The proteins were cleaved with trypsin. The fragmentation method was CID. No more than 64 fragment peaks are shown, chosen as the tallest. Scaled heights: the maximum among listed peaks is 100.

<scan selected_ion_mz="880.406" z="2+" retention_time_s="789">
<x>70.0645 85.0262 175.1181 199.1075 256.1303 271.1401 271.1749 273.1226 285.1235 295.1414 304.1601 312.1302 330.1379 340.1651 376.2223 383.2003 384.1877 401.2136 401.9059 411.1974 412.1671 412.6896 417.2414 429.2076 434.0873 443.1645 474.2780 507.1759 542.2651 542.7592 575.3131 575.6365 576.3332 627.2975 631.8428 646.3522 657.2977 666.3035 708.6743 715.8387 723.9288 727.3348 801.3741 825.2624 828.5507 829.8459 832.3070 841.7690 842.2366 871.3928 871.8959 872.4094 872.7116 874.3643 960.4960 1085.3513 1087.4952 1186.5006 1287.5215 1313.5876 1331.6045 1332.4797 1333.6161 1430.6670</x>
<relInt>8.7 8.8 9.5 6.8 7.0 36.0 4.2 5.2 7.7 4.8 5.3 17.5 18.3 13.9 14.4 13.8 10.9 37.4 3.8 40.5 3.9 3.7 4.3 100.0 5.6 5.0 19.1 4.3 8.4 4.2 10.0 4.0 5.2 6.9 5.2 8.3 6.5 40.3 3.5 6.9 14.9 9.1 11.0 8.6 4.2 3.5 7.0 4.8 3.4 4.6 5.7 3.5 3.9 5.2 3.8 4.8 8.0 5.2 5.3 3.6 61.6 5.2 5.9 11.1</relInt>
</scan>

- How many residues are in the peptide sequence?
  Length: 18 residues.

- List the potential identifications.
  ASGGGVPTDDEQATGLER
Reliability: secure, 99%

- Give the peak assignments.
  70.0645,imm(P)
175.1181,y1
199.1075,int PT
271.1401,int GGGV
273.1226,b4
304.1601,y2
312.1302,b5-18
330.1379,b5
401.2136,a6
411.1974,b6-18
417.2414,y3
429.2076,b6
575.3131,y5
646.3522,y6
657.2977,y12-18(2+)
666.3035,y12(2+)
715.8387,y13(2+)
801.3741,y16(2+)
871.3928,precursor-18(2+)
871.8959,precursor-17(2+)
1313.5876,y12-18
1331.6045,y12
1430.6670,y13

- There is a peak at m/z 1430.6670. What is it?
  The peak at m/z 1430.6670 is the ion y13, which here means the last 13 residues (VPTDDEQATGLER), charge 1+.